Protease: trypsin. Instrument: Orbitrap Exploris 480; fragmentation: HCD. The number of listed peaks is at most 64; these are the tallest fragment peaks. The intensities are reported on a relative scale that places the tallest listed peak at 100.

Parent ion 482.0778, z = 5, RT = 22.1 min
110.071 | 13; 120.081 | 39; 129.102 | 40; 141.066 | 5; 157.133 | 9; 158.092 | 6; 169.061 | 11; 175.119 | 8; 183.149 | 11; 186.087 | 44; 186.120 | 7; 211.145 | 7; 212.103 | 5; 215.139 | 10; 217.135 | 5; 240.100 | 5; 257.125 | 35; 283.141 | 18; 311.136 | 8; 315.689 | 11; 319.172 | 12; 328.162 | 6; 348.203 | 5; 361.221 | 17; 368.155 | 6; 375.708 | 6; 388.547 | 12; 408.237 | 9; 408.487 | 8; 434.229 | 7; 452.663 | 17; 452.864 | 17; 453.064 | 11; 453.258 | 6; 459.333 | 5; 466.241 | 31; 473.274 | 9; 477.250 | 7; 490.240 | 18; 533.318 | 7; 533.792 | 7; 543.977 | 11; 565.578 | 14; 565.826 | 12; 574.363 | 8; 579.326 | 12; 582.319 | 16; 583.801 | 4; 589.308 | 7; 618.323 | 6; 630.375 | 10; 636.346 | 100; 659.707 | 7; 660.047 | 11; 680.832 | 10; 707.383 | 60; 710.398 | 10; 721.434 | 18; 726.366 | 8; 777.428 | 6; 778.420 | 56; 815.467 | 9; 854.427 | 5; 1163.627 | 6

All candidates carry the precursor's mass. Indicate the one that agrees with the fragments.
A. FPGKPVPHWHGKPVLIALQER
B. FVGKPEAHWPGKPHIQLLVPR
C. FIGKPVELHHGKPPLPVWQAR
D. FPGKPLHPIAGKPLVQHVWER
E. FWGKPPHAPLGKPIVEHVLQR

FPGKPLHPIAGKPLVQHVWER (D).

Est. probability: 99%
Labelled peaks: F immonium = 120.081, y3 = 490.240, y20^5 = 452.663, y20^5 isotope = 452.864, y9++ = 582.319, H immonium = 110.071, y9+++ = 388.547, y20^5 2nd isotope = 453.064, y14+++ = 543.977, y17+++ isotope = 660.047, y12++ = 710.398, internal PGKPLH = 630.375, y14++ = 815.467, y5 = 726.366, y1 = 175.119, y17+++ = 659.707, y4 = 589.308, y7++ = 477.250, y8++ = 533.792, y9 = 1163.627, y1-NH3 = 158.092, y6 = 854.427, internal PLH = 348.203, a2 = 217.135